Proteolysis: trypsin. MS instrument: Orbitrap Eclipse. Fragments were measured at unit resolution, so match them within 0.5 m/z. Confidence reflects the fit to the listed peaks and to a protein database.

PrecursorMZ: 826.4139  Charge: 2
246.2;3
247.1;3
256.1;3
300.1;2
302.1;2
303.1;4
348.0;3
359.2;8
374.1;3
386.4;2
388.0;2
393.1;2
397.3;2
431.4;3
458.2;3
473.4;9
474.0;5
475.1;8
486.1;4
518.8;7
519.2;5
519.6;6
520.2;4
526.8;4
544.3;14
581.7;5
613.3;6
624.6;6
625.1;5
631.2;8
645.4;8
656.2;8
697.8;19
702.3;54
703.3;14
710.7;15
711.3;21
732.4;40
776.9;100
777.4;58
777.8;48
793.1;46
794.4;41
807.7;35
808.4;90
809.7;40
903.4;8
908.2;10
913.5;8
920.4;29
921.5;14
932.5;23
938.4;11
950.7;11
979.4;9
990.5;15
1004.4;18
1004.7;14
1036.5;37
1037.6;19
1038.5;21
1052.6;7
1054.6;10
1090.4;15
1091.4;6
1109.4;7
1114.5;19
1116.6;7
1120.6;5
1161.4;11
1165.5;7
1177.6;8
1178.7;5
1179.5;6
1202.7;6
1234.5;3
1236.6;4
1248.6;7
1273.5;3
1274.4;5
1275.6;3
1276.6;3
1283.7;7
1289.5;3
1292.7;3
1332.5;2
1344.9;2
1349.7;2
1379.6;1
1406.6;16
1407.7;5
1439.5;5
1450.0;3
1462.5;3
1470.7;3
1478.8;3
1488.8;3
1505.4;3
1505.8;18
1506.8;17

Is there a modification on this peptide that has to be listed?
Affirmative: acetylation on the N-terminus.

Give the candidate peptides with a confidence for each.
[+42.0106]-MEATSSALSSTANLVK
Probability correct: 0.99

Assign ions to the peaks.
246.2: y2
303.1: b2
359.2: y3
374.1: b3
473.4: y4
475.1: b4
544.3: y5
631.2: b6-H2O
645.4: y6
702.3: b7-H2O
703.3: b7-H2O iso1
732.4: y7
920.4: b9
921.5: b9 iso1
932.5: y9
1090.4: b11-H2O
1091.4: b11-H2O iso1
1161.4: b12-H2O
1177.6: y12
1178.7: y12 iso1
1179.5: b12
1276.6: b13-NH3
1349.7: y14
1406.6: b14
1407.7: b14 iso1
1478.8: y15
1505.8: b15
1506.8: b15 iso1

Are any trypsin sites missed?
It has none.

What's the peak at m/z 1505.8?
At m/z 1505.8: b15, corresponding to the first 15 residues (MEATSSALSSTANLV), charge 1+.

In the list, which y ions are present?
y2, y3, y4, y5, y6, y7, y9, y12, y14 and y15.

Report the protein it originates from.
Vacuolar amino acid transporter 7 (AVT7, P40501), residues 1 to 16.